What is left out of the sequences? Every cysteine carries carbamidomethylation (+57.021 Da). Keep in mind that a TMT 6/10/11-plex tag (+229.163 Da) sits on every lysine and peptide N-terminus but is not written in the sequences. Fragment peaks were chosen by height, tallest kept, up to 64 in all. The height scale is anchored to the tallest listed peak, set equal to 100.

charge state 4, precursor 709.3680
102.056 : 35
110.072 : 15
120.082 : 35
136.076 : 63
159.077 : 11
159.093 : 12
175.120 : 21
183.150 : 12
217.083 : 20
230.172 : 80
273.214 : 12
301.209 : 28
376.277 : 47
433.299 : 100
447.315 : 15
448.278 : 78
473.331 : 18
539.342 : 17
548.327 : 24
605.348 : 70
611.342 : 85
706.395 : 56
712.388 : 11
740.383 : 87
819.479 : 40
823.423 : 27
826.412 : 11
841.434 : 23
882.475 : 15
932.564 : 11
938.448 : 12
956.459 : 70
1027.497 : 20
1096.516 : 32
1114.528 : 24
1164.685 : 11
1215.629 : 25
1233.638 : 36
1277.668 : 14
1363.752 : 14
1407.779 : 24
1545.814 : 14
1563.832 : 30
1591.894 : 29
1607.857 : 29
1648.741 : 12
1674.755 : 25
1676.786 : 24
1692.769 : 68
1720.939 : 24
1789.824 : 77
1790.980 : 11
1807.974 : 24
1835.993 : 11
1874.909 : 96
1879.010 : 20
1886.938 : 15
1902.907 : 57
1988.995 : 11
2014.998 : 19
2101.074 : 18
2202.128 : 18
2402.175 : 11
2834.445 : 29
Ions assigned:
- E immonium, 102.056
- F immonium, 120.082
- Y immonium, 136.076
- internal-AS, 159.077
- internal-TD, 217.083
- intact tag, 230.172
- a1, 273.214
- b1, 301.209
- y1, 376.277
- y2, 433.299
- b2, 448.278
- y3, 548.327
- y4, 605.348
- b3, 611.342
- y5, 706.395
- a4, 712.388
- b4, 740.383
- y6, 819.479
- b5-18, 823.423
- b5, 841.434
- y7, 932.564
- b6-18, 938.448
- b6, 956.459
- b7, 1027.497
- b8-18, 1096.516
- b8, 1114.528
- y13, 1607.857
- b13-18, 1674.755
- b13, 1692.769
- y14, 1720.939
- b14, 1789.824
- y15, 1807.974
- a15, 1874.909
- y16, 1879.010
- b15, 1902.907
- b20, 2402.175
Likeliest peptide: AFYETDASLAEINPLILTGDGK plus a calcium ion in place of two protons (+37.947 Da), site not determined, probability 0.90

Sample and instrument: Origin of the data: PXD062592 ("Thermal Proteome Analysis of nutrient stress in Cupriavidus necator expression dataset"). Sample from Cupriavidus necator H16. Experimental condition: strain: H16; material: cells. The peptides come from proteins digested with trypsin. Acquisition was done on Q Exactive. Fragments with a clear isotope pattern were recalculated as singly charged ions.